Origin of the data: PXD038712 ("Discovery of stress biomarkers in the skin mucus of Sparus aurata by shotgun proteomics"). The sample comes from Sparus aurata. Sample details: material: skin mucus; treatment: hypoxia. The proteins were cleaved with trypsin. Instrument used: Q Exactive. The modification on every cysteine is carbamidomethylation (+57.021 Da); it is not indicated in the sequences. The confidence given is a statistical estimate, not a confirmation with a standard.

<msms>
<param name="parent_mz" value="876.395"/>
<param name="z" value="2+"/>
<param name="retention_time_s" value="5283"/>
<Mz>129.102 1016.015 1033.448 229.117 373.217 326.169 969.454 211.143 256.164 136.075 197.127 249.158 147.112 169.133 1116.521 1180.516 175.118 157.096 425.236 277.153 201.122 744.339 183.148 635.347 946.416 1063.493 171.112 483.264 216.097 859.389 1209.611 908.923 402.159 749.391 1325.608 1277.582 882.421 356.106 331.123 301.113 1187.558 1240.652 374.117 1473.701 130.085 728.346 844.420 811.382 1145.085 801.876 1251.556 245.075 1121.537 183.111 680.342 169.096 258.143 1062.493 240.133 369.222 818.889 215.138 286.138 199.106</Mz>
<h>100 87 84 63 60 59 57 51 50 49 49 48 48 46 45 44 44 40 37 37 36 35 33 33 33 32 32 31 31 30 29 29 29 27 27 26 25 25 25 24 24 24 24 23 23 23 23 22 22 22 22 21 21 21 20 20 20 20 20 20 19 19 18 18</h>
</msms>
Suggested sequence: VATNDAFSAM[Oxidation]GGMGGPPR (favoured, 70%); else VATNDAFSAMGGM[Oxidation]GGPPR (outside chance, 25%)
The fragments leave the site open.
Taxon: Sparus aurata
Peaks accounted for for the first candidate: 171.11 -> b(2); 175.12 -> y(1); 369.22 -> y(3); 483.26 -> y(5); 728.35 -> y(8); 811.38 -> y(9)-CH4SO; 859.39 -> b(9)-H2O; 882.42 -> y(10)-CH4SO; 946.42 -> y(10); 969.45 -> y(11)-CH4SO; 1033.45 -> y(11); 1116.52 -> y(12)-CH4SO; 1180.52 -> y(12); 1187.56 -> y(13)-CH4SO; 1251.56 -> y(13)